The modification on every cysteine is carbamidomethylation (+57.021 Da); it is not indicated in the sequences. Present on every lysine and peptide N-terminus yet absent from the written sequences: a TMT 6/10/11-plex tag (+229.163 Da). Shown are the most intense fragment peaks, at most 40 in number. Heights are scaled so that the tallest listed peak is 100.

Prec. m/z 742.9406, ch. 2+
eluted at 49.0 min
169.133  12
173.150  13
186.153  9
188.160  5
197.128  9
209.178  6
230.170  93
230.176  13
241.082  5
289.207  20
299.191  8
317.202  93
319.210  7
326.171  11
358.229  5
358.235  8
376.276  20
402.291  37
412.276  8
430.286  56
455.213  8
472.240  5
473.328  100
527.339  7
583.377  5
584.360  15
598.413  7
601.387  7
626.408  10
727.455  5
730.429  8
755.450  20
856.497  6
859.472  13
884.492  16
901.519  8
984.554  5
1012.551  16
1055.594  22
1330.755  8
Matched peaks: 376.276 = y1, 473.328 = y2, 601.387 = y3, 730.429 = y4, 859.472 = y5, 1055.594 = y7, 317.202 = b1, 430.286 = b2, 527.339 = b3, 626.408 = b4, 755.450 = b5, 884.492 = b6, 1012.551 = b7, 583.377 = y3-H2O, 584.360 = y3-NH3, 412.276 = b2-H2O, 289.207 = a1, 402.291 = a2, 598.413 = a4, 727.455 = a5, 856.497 = a6, 984.554 = a7, 169.133 = int(PV-CO), 197.128 = int(PV), 326.171 = int(PVE), 455.213 = int(PVEE), 230.170 = tag ion
Top candidate: SLPVEEQPK (near certain, 99%)
Modified residues: only the fixed ones | Chemical formula: C61[13C]8H115N13[15N]2O20 | Monoisotopic mass: 1483.8652 Da | Precursor mass error: +1.0 ppm | Bonds covered: 8 of 8 | Species: Homo sapiens | Neutral mass: 1483.867 Da | Order not fixed by the main ion series: none

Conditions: The sample is from Homo sapiens. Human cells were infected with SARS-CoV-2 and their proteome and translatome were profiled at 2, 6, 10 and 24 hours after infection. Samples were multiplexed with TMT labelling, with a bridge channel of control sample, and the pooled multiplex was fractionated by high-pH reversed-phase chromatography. Recorded for this sample: run type: fraction series; material: cells; fraction: 3. Protease used: trypsin. The mass spectrometer used was Q Exactive HF, with HCD as the fragmentation method.